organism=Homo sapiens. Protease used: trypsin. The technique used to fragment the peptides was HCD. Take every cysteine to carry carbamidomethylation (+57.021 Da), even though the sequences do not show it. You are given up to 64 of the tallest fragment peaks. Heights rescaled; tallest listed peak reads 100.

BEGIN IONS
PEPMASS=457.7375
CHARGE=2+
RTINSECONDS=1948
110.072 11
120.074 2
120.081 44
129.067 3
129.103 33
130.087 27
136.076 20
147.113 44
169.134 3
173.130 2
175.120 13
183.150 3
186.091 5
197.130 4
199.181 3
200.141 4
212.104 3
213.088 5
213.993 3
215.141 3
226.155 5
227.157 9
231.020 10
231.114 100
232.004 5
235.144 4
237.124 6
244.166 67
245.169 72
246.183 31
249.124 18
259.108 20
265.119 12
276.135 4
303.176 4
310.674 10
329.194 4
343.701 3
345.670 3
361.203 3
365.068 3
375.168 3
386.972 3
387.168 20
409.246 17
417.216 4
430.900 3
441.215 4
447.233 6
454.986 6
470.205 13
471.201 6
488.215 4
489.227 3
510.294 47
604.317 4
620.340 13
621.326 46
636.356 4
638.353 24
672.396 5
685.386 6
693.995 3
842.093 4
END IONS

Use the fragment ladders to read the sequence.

With a charge of 2+, the precursor at m/z 457.7375 amounts to 913.460 Da as a neutral molecule.

The y series goes from the C-terminus, and its starting value is water plus a proton (19.018):
y1 147.113: +128.095 = K
y2 246.183: +99.070 = V
y3 409.246: +163.063 = Y
y4 510.294: +101.048 = T
y5 638.353: +128.059 = Q
Between the last y ion and the whole peptide (MH+): 276.11 = a gap that could be E + F

These singly charged ions give only part of the sequence: [276.11]QTYVK.

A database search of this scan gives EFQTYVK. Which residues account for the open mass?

The gap of 276.11 is EF, calculated 276.111.
Its calculated mass is 913.455 Da, and the precursor gives 913.460.

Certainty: 99%
Marked peaks: 120.08 -> immonium F; 129.10 -> y1-H2O; 130.09 -> y1-NH3; 136.08 -> immonium Y; 147.11 -> y1; 237.12 -> internal TY-CO; 246.18 -> y2; 249.12 -> a2; 259.11 -> b2-H2O; 265.12 -> internal TY; 276.14 -> internal FQ; 310.67 -> y5-H2O++; 387.17 -> b3-H2O; 409.25 -> y3; 488.22 -> b4-H2O; 510.29 -> y4; 620.34 -> y5-H2O; 621.33 -> y5-NH3; 638.35 -> y5